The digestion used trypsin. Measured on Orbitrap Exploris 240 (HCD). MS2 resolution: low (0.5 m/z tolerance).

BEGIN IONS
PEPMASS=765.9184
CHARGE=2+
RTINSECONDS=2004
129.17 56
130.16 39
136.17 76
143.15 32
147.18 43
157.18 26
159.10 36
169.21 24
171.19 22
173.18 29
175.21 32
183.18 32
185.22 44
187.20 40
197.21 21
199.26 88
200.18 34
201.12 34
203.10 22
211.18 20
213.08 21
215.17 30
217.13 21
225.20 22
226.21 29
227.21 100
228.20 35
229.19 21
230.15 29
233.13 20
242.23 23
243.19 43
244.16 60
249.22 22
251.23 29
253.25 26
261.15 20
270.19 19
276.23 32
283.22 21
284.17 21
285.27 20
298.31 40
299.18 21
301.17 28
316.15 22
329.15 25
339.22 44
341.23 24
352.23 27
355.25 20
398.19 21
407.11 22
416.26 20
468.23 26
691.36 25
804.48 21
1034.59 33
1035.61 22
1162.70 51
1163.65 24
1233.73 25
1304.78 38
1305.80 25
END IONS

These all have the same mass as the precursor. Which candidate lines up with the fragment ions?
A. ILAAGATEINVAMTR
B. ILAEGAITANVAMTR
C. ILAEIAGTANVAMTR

Result: A, ILAAGATEINVAMTR. Compare the matched b and y ions: 11 for A, 8 for B and 8 for C.

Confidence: 0.99
Annotated peaks: {"b2": 227.21, "a2": 199.26, "y11": 1162.70, "b3": 298.31, "y13": 1304.78, "y9": 1034.59, "y2": 276.23, "y1": 175.21, "y1-H2O": 157.18, "y12": 1233.73, "y13 isotope": 1305.80, "y6": 691.36, "y11 isotope": 1163.65, "y9 isotope": 1035.61, "y7": 804.48, "a3": 270.19}